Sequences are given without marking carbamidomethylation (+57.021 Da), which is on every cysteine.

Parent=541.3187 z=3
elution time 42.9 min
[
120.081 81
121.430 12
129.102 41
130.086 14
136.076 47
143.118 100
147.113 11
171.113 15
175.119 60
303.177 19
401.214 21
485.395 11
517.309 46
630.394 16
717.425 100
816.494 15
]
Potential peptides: {"GLQKLEHVSITLGAR": "99%"}
Elemental formula: C71H124N22O21; Monoisotopic mass: 1620.9311 Da; Error: +1.9 ppm; Explained intensity: 61%; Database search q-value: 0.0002; Measured neutral mass: 1620.934 Da
Ions assigned: 143.118 a2 | 171.113 b2 | 175.119 y1 | 303.177 y3 | 517.309 y5 | 630.394 y6 | 717.425 y7 | 816.494 y8

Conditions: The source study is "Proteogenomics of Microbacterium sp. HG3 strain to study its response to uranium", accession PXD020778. Sample origin: Microbacterium sp. Conditions of this sample: strain: HG3. Enzymatic digestion was performed using trypsin. Acquired on Q Exactive HF.